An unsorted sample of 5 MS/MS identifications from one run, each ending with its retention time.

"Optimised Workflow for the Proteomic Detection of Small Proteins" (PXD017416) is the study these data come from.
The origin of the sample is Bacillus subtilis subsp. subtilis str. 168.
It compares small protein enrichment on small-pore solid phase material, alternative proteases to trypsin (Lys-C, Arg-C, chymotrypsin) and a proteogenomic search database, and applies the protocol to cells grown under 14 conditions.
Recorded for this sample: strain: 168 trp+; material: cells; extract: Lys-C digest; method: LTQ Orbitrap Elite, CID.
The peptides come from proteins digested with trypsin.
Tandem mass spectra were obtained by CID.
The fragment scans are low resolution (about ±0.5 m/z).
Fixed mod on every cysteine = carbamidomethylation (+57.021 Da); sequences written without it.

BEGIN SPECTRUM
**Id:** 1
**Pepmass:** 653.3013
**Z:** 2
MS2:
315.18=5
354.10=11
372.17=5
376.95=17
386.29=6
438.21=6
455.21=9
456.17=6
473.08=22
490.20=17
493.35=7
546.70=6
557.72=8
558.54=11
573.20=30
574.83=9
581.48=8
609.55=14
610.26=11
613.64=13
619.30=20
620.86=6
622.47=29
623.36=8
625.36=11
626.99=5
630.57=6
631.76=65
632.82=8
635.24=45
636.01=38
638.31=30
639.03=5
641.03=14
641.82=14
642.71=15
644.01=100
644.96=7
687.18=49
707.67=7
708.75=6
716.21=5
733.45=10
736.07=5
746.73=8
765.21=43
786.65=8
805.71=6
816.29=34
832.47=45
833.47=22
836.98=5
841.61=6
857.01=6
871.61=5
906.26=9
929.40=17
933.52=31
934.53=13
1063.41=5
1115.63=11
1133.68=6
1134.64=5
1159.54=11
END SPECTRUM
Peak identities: 376.95: b3 | 490.20: b4 | 573.20: y5 | 619.30: b5 | 644.01: precursor-H2O 2+ | 687.18: y6 | 716.21: b6-NH3 | 816.29: y7 | 929.40: y8 | 1159.54: b10
Likeliest peptide: (+43.01)-FGELENPDDVK
Est. probability: 85%
Next best: none close
RT (min): 97.9

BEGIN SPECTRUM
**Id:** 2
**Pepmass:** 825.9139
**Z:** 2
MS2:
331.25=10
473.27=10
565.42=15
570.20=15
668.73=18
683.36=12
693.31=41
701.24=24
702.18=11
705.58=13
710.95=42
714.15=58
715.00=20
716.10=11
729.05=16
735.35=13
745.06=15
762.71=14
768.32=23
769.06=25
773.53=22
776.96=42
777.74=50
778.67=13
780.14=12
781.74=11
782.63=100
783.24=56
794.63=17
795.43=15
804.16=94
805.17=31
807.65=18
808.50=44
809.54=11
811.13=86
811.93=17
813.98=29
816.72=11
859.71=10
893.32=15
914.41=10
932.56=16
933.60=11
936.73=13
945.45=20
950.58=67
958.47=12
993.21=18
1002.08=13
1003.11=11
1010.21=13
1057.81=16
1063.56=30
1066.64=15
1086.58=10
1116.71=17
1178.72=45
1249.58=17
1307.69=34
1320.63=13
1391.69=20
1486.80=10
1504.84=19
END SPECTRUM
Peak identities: 331.25: y3 | 473.27: b4 | 565.42: y5 | 570.20: b5-H2O | 683.36: b6-H2O | 693.31: y6 | 701.24: b6 | 702.18: b6 13C | 710.95: y12 2+ | 932.56: y8-H2O | 933.60: y8-H2O 13C | 950.58: y8 | 958.47: b8 | 1063.56: y9 | 1086.58: b9 | 1178.72: y10 | 1249.58: b10 | 1307.69: y11 | 1320.63: b11 | 1391.69: b12 | 1486.80: b13-H2O | 1504.84: b13
Likeliest peptide: TELEDLQEQYAALK
Est. probability: 99%
Next best: none close
RT (min): 99.4

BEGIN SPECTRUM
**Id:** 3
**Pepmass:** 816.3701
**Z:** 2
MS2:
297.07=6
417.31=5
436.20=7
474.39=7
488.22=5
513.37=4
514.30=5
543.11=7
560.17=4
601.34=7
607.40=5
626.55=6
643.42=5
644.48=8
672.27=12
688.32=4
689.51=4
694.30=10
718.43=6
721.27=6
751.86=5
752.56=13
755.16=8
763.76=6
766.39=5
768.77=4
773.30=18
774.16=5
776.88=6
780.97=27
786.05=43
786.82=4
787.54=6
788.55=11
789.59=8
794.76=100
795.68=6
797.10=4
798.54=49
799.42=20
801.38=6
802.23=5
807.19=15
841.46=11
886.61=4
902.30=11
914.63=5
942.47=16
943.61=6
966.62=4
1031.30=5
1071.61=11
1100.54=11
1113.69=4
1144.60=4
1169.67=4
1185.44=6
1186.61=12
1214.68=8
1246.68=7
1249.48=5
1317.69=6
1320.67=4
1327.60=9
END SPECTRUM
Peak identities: 297.07: b3-H2O | 436.20: y4 | 543.11: b5-H2O | 607.40: y5 | 672.27: b6-H2O | 694.30: y6 | 751.86: y13 2+ | 773.30: b7-H2O | 807.19: precursor-H2O 2+ | 841.46: y7 | 942.47: y8 | 943.61: y8 13C | 1071.61: y9 | 1186.61: y10 | 1249.48: b11-H2O | 1317.69: y11 | 1320.67: b12-H2O
Likeliest peptide: EGQMDETFSK(+43.01)AAFK
Est. probability: 90%
Next best: none close
RT (min): 82.5

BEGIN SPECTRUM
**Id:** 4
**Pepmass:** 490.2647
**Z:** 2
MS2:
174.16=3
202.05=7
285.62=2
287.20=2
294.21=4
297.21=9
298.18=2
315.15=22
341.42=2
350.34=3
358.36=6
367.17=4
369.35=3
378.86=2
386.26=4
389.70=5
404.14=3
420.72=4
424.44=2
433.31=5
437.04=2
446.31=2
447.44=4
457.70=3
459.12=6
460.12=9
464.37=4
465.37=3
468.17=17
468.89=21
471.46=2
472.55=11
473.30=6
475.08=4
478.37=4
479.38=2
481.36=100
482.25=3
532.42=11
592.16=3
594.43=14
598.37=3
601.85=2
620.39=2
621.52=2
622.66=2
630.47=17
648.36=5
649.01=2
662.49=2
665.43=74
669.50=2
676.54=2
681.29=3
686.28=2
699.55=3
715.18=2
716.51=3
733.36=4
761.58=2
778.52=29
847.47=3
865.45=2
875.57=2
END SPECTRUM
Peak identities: 174.16: a2 | 202.05: b2 | 287.20: a3 | 294.21: y2 | 297.21: b3-H2O | 315.15: b3 | 386.26: b4 | 433.31: y7 2+ | 465.37: y3 | 481.36: precursor-H2O 2+ | 594.43: y4 | 648.36: y5-NH3 | 665.43: y5 | 778.52: y6 | 847.47: y7-H2O
Likeliest peptide: NSIAEK(+43.01)FK
Est. probability: 90%
Next best: none close
RT (min): 48.4

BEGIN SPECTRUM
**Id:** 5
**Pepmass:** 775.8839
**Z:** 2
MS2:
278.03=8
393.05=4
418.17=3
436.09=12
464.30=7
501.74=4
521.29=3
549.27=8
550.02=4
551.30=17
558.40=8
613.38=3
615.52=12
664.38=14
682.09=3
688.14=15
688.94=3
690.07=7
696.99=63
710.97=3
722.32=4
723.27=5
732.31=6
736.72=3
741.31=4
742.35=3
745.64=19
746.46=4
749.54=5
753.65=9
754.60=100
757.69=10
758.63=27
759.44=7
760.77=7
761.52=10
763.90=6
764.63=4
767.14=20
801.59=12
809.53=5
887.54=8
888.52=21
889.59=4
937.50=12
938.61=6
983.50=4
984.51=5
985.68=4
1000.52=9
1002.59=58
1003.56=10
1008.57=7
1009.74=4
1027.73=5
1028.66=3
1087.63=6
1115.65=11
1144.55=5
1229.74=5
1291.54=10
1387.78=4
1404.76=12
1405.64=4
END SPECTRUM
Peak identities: 418.17: b3-H2O | 436.09: b3 | 464.30: y4 | 521.29: a4 | 549.27: b4 | 551.30: y5 | 558.40: y10 2+ | 615.52: y11 2+ | 664.38: y6 | 688.14: y12-H2O 2+ | 696.99: y12 2+ | 722.32: a6 | 732.31: b6-H2O | 767.14: precursor-H2O 2+ | 801.59: y7 | 887.54: b7 | 888.52: y8 | 889.59: y8 13C | 983.50: b8-NH3 | 984.51: y9-H2O | 1000.52: b8 | 1002.59: y9 | 1003.56: y9 13C | 1087.63: b9 | 1115.65: y10 | 1144.55: b10 | 1229.74: y11 | 1291.54: b11 | 1387.78: b12-NH3 | 1404.76: b12 | 1405.64: b12 13C
Likeliest peptide: (+43.01)-DYNINSHLSGFIK
Est. probability: 85%
Next best: none close
RT (min): 94.8